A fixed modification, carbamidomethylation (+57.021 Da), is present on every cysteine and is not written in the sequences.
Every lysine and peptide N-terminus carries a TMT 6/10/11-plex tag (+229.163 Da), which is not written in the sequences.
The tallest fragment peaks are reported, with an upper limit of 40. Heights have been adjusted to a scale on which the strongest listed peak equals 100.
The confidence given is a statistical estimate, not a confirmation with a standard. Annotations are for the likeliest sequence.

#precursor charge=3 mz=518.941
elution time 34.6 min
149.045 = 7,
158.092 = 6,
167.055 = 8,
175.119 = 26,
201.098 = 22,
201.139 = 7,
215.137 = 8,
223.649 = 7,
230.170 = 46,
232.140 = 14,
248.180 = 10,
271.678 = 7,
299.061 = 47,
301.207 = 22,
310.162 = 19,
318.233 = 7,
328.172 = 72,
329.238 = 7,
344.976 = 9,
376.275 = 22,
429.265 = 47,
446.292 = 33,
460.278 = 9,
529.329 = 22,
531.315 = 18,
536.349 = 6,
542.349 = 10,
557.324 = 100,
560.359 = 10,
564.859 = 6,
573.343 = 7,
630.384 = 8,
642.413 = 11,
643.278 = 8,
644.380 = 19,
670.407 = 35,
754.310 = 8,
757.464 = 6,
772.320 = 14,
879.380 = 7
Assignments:
  158.09 y1-NH3+
  175.12 y1+
  230.17 whole tag
  301.21 b1+
  310.16 y2-H2O+
  328.17 y2+
  429.27 b2+
  529.33 a3+
  557.32 b3+
  642.41 a4+
  643.28 y5+
  670.41 b4+
  754.31 y6-H2O+
  772.32 y6+
Likeliest peptide: AQQLIEEADH(+15.99)R
Conf.: good
Lower-ranked matches: nothing close
Elemental formula: C62[13C]4H108N19[15N]O23; Calculated monoisotopic mass: 1553.8001 Da; Matched intensity: 58%; From protein: Paramyosin (A0A286QYA2); Order taken from the database: E7-D9

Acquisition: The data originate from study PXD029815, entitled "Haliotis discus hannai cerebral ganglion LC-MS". Organism of origin: Haliotis discus hannai. The sample: run type: fraction series; material: cerebral ganglion; time of day: 00:00 (group D) and 12:00 (group L) mixed in TMT set. Protein digestion was performed with trypsin. Tandem mass spectra were obtained on LTQ FT by means of HCD fragmentation.